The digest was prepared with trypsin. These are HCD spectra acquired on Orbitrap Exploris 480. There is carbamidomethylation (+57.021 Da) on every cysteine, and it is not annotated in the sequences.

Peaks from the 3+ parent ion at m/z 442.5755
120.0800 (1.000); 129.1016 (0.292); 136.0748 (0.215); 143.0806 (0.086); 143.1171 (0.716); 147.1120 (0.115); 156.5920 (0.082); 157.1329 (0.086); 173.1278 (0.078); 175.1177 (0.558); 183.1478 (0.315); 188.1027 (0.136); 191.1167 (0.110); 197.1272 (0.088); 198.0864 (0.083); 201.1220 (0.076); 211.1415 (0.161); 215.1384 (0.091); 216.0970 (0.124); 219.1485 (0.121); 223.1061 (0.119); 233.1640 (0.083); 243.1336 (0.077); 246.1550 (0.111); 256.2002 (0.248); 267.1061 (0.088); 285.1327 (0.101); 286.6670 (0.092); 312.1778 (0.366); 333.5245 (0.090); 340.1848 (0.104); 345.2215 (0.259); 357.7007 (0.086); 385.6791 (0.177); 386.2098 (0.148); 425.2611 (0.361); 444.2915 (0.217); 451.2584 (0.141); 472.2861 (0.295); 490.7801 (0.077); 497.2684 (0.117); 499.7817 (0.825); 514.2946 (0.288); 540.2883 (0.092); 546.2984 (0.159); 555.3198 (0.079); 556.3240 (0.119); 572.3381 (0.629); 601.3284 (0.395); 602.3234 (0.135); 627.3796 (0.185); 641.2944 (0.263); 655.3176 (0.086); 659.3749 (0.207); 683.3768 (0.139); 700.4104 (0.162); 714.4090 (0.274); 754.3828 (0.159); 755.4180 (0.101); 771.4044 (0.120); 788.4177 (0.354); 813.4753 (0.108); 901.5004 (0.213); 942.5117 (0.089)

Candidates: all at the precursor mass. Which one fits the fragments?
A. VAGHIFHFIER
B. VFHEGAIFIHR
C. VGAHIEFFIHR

B - VFHEGAIFIHR. The counts of b and y ions that match are 1 for A, 11 for B and 7 for C.

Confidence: 99%
Peak assignments: 175.1177 -> y1, 312.1778 -> y2, 156.5920 -> y2 2+, 425.2611 -> y3, 572.3381 -> y4, 286.6670 -> y4 2+, 813.4753 -> y7, 942.5117 -> y8, 540.2883 -> y9 2+, 641.2944 -> b6, 754.3828 -> b7, 219.1485 -> a2, 120.0800 -> imm(F)